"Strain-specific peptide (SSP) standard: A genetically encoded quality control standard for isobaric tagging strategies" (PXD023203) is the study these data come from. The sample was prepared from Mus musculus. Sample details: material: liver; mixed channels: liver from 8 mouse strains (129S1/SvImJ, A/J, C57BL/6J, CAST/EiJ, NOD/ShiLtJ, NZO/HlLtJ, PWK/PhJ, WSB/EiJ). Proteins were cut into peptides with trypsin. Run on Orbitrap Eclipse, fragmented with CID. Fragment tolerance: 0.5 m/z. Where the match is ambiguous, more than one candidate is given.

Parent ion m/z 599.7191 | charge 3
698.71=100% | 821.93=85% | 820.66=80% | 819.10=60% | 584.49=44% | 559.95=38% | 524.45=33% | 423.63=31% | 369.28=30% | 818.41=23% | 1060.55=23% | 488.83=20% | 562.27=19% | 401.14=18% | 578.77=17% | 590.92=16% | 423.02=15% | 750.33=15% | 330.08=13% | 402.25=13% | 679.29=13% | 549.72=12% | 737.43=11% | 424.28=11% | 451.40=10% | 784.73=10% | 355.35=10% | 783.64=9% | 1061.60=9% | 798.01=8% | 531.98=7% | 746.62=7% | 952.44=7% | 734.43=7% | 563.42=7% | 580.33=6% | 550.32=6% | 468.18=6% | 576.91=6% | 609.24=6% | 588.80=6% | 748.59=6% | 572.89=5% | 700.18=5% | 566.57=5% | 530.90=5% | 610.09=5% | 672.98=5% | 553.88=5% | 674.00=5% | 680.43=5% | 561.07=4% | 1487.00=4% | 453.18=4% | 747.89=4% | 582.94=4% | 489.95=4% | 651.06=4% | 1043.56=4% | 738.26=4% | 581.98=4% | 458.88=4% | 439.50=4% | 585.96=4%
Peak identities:
  451.40 y1
  580.33 y2
  679.29 y3
  750.33 y4
  1060.55 y8
  530.90 y8++
  737.43 b1
  369.28 b1++
  453.18 b3++
  488.83 b4++
  524.45 b5++
  559.95 b6++
  609.24 b7++
  562.27 y2-H2O
  1043.56 y8-NH3
  563.42 y2-H2O M+1
  680.43 y3 M+1
  738.26 b1 M+1
  1061.60 y8 M+1
Best match: [TMTpro]-K[TMTpro]PAAAAVT[Formyl]K[TMTpro] - high
PTMs: a TMTpro tag on the N-terminus, a TMTpro tag on K1, formylation on T8 and a TMTpro tag on K9; Chemical formula: C63[13C]21H144N14[15N]6O21; Precursor error: +0.7 ppm; Explained intensity: 27%; Backbone bonds with an ion: 7 of 8; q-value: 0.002; Protein match: Histone H1.2 (H1-2, P15864); Neutral mass: 1796.135 Da; Stretches of unproven order: P2-A3